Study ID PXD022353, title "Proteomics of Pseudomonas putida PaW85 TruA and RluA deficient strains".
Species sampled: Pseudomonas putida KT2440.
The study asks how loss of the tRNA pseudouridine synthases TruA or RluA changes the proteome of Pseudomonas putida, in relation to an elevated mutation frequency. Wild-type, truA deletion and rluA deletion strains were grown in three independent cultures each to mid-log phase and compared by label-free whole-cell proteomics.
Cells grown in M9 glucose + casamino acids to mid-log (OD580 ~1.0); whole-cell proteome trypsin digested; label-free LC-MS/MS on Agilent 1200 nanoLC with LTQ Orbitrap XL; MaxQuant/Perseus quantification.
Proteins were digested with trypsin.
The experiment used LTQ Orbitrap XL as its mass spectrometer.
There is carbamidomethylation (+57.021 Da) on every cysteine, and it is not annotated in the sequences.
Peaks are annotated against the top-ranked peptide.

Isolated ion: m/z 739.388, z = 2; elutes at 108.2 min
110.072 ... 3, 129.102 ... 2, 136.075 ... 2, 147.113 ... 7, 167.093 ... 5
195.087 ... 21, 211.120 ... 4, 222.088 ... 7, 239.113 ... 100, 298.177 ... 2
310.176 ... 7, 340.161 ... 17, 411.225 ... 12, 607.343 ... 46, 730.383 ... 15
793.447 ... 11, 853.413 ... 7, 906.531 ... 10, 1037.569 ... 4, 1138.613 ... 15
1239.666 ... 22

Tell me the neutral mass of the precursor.
The value is 1476.761 Da, the product of (m/z − 1.00728) and 2.

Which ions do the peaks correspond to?
147.113 is y1 +K, 310.176 is y2 +Y, 411.225 is y3 +T, 607.343 is y5 +PV, 793.447 is y7 +SV, 906.531 is y8 +I, 1037.569 is y9 +M, 1138.613 is y10 +T, 1239.666 is y11 +T, 239.113 is b2 +TH, 340.161 is b3 +T, 129.102 is y1-H2O, 853.413 is b8-H2O, 211.120 is a2, 730.383 is precursor-H2O++, 298.177 is internal PVT, 110.072 is immonium H, 136.075 is immonium Y

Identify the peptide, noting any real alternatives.
THTTMISVPVTYK
Assignment confidence: 0.99
Could also be: none close

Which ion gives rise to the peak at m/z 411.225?
The identity of the m/z 411.225 peak is y3: the last 3 residues (TYK), charge 1+.

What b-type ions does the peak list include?
b2 and b3.

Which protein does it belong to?
Choline / betaine / carnitine ABC transporter-substrate binding protein (cbcX, Q88R38), residues 58 to 70.

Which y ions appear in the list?
y1, y2, y3, y5, y7, y8, y9, y10 and y11.